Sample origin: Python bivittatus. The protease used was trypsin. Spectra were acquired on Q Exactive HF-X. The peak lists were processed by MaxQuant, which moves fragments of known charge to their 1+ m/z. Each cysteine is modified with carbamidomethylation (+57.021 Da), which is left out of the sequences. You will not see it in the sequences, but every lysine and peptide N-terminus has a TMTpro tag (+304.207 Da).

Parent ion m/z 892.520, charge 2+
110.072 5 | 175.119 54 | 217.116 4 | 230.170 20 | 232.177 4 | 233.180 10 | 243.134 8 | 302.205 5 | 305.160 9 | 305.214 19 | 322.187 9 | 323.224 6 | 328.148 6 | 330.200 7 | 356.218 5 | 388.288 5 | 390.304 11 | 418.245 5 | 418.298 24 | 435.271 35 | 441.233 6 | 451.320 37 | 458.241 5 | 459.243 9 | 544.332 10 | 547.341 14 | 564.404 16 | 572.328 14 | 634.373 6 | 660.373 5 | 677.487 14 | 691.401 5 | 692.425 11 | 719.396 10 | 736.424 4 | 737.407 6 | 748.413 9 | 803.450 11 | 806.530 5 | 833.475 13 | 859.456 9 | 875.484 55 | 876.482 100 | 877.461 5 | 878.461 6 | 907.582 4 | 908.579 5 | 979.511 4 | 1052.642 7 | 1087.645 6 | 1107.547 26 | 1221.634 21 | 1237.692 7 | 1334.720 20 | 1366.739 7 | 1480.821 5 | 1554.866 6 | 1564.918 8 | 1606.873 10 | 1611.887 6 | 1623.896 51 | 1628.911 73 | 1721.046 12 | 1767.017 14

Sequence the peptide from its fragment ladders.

The precursor m/z of 892.520 at charge 2+ translates to a neutral mass of 1783.025 Da.

y ions in order from the C-terminus, measured from water plus a proton (19.018):
y1 451.320: +432.302 = K(+304.21)
y2 564.404: +113.084 = L/I
y3 677.487: +113.083 = L/I
y4 806.530: +129.043 = E
y5 907.582: +101.052 = T
y ion 1237.692: +330.110 = a gap, left open
y ion 1366.739: +129.047 = E
The whole peptide (MH+) lies 417.29 above the last y ion, matching L/I with the terminal +304.21

b series, read from the N-terminus, starting from a proton (1.007):
b1 418.298: +417.291 = L/I with the terminal +304.21
b2 547.341: +129.043 = E
b3 634.373: +87.032 = S
b4 748.413: +114.040 = N
b5 877.461: +129.048 = E
b7 1107.547: +230.086 = a gap, perhaps E + T
Last b ion to whole peptide (MH+, less water): 658.48 = a gap, left open

The peptide in the match is LESNETELLK, at 1783.022 Da by calculation. The mass differences alone cannot distinguish L from I.

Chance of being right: 99%
Fragment ions:
451.320 → y1
564.404 → y2
677.487 → y3
806.530 → y4
907.582 → y5
1237.692 → y8
1366.739 → y9
418.298 → b1
547.341 → b2
634.373 → b3
748.413 → b4
877.461 → b5
1107.547 → b7
859.456 → b5-H2O
390.304 → a1
356.218 → internal ELL
305.214 → cleaved tag